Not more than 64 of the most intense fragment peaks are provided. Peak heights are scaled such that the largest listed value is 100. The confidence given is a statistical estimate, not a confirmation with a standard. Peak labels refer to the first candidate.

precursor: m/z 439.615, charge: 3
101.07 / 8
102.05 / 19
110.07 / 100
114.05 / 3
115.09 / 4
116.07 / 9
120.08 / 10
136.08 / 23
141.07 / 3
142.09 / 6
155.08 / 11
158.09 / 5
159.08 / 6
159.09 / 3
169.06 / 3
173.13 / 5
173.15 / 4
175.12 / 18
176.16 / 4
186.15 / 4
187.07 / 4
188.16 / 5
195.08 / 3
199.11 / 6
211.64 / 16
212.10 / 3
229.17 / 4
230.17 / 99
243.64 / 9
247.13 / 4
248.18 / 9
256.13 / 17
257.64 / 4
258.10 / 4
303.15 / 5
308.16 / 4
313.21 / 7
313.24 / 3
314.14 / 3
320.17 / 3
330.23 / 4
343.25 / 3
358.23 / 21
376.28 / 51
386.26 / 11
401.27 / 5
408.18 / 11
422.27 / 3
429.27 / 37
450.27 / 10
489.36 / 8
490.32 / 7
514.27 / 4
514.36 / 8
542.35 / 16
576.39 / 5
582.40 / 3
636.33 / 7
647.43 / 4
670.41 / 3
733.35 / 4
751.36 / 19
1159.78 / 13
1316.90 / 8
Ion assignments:
376.28,y1 +K[TMT6plex]
489.36,y2 +I
576.39,y3 +S
647.43,y4 +A
358.23,b1 +[TMT6plex]-Q
429.27,b2 +A
542.35,b3 +I
670.41,b4 +Q
330.23,a1
401.27,a2
514.36,a3
101.07,Q immonium
230.17,tag ion
Possible identities:
1. [TMT6plex]-QAIQASIK[TMT6plex] (high, 99%)
Molecular formula: C53[13C]8H107N13[15N]2O16 | Monoisotopic mass: 1315.8229 Da | Explained intensity: 37% | Source protein: N-acetylgalactosaminyltransferase 7 (GALNT7, Q86SF2) | Residues: 164-171 | Measured neutral mass: 1315.823 Da | Order not fixed by the main ion series: none

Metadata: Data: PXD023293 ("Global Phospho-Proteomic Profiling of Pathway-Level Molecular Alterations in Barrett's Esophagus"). Sample species: Homo sapiens. Sample conditions: material: esophageal biopsy; multiplexed: Barrett's esophagus, paired adjacent normal and non-Barrett's control biopsies. Digestion enzyme: trypsin. The instrument was Q Exactive HF-X. Note that fragments of known charge are reported as if singly charged.